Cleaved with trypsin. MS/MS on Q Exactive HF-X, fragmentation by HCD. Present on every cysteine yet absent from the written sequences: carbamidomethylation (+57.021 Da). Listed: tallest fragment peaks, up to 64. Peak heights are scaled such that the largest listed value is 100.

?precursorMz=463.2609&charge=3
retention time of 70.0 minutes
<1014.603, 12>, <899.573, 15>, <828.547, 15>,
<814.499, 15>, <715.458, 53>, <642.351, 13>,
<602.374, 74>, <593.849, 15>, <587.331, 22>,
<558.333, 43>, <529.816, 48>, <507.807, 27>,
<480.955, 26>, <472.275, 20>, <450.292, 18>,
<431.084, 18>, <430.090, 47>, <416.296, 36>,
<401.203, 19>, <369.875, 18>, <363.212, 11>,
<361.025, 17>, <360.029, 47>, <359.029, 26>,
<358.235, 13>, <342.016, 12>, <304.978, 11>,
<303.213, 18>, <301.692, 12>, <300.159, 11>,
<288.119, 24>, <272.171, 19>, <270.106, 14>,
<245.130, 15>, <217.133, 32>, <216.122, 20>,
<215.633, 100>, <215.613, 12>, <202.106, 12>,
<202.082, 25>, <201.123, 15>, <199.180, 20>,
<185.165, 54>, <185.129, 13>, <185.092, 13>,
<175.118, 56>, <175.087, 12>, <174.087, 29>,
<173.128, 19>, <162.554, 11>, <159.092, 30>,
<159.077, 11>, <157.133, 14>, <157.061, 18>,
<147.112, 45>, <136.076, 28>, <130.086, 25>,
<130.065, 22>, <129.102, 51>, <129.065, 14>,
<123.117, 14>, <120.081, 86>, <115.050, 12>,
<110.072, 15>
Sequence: NSATDALLWLKR - 99%
Molecular formula: C62H102N18O18
Mass error: -0.8 ppm
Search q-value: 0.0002
Measured neutral mass: 1386.761 Da
Fragment ions:
159.092,immonium W
174.087,a2
175.118,y1
202.082,b2
270.106,ATD-H2O internal
288.119,ATD internal
301.692,y4++
303.213,y2
358.235,y5++
401.203,TDAL internal
416.296,y3
450.292,y7++
507.807,y8++
558.333,y9++
593.849,y10++
602.374,y4
715.458,y5
828.547,y6
899.573,y7
1014.603,y8